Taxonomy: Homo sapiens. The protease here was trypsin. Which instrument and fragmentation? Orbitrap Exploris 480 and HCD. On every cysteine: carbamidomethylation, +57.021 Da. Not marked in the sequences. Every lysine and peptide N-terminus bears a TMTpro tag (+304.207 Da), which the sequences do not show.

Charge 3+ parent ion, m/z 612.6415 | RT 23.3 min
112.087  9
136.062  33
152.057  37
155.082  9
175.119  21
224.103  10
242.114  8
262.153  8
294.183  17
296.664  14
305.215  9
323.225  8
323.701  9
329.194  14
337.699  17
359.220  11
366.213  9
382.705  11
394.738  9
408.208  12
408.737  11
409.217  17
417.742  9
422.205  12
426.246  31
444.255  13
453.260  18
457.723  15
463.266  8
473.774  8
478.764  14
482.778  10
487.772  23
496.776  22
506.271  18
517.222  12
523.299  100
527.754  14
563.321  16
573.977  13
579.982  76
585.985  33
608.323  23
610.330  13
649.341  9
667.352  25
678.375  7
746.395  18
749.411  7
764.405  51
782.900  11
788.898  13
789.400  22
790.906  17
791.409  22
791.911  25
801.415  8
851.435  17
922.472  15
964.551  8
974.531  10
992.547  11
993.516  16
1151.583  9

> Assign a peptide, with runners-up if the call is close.
RGS[Phospho]SAAASPGSPPPGR
Match confidence: 95%
Other candidates: -

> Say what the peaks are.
{"523.30": "y5", "579.98": "prec-H3PO4+++", "764.41": "y8", "426.25": "y4", "667.35": "y7", "608.32": "b11-H3PO4++", "487.77": "b8-H3PO4++", "175.12": "y1", "506.27": "y5-NH3", "746.40": "y8-H2O", "409.22": "y4-NH3", "294.18": "b3-H3PO4++", "337.70": "b4-H3PO4++", "851.44": "y9", "993.52": "y11", "457.72": "b6++", "922.47": "y10", "329.19": "y3", "527.75": "b8-H2O++", "296.66": "y6-H2O++", "444.26": "b7-H3PO4++", "610.33": "y6", "422.21": "b5++", "408.74": "b6-H3PO4++", "382.71": "y8++", "224.10": "int(SPG-H2O)", "974.53": "b8-H3PO4", "112.09": "immonium R-NH3", "155.08": "int(PG)", "305.22": "tag ion", "1151.58": "y13", "649.34": "y7-H2O", "262.15": "y5++", "242.11": "int(SPG)"}

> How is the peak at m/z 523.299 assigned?
The peak at m/z 523.299 belongs to y5, i.e. the last 5 residues (PPPGR), charge 1+.